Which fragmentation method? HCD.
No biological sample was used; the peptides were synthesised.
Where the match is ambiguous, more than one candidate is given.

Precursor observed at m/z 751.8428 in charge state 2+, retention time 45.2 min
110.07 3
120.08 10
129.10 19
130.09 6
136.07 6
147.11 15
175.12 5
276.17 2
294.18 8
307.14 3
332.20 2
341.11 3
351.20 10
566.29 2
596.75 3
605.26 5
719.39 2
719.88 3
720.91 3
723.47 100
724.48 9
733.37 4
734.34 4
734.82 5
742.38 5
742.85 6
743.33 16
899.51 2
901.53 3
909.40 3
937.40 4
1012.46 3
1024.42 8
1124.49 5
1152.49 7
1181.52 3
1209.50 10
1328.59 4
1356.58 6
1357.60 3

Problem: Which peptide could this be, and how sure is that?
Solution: NGYRTC(cam)NASQGFK
Posterior probability: 0.99

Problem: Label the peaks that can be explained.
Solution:
mz,ion
120.08,immonium F
129.10,y1-H2O
130.09,y1-NH3
136.07,immonium Y
147.11,y1
276.17,y2-H2O
294.18,y2
307.14,a3
351.20,y3
566.29,y5
596.75,b11-NH3(2+)
605.26,b11(2+)
733.37,y7-H2O
734.34,y7-NH3
742.85,precursor-H2O(2+)
743.33,precursor-NH3(2+)
909.40,a8
937.40,b8
1012.46,y9
1024.42,b9
1124.49,a10
1152.49,b10
1209.50,b11
1356.58,b12

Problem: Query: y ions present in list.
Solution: y1, y2, y3, y5 and y9.